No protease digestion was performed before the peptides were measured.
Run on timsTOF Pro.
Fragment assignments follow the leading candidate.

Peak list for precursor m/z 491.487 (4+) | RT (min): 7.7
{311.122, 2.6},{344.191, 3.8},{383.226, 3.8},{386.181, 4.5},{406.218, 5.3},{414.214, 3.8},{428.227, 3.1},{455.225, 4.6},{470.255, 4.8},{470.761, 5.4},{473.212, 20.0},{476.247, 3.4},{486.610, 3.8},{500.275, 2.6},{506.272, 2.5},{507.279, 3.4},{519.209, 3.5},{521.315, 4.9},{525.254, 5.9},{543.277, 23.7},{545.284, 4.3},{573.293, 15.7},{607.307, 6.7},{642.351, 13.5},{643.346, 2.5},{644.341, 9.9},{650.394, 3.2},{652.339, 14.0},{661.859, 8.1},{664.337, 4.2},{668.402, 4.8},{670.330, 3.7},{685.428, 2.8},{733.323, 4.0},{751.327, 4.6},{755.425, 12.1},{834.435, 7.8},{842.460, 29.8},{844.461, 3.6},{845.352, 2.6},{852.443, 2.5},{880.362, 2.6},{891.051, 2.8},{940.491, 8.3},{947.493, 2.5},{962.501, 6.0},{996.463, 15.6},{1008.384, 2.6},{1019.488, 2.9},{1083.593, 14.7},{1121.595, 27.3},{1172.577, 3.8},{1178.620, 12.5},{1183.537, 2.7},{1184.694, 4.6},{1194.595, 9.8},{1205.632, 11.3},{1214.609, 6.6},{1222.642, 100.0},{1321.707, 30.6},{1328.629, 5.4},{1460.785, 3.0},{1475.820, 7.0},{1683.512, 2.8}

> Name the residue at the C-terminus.
Cysteine, symbol C.

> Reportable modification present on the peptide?
Negative.

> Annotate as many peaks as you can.
406.218 -> y3 +RKC, 543.277 -> y4 +H, 642.351 -> y5 +V, 755.425 -> y6 +I, 842.460 -> y7 +S, 470.255 -> y8^2+ +P, 1083.593 -> y10 +SG, 664.337 -> y12^2+ +DE, 344.191 -> b3 +SKQ, 751.327 -> b6 +EYD, 880.362 -> b7 +E, 1194.595 -> y11-H2O, 455.225 -> b4-H2O, 733.323 -> b6-H2O, 470.761 -> y8^2+ M+1

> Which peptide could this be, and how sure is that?
* SKQEYDESGPSIVHRKC (0.99)

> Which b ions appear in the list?
b3, b6 and b7.

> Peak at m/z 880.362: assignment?
Assignment for m/z 880.362: b7, i.e. the first 7 residues (SKQEYDE), charge 1+.

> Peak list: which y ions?
y3, y4, y5, y6, y7, y8, y10 and y12.

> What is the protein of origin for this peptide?
Actin, cytoplasmic 2 (Actg1, P63260), residues 358 to 374; number of other genes with the same peptide: 1.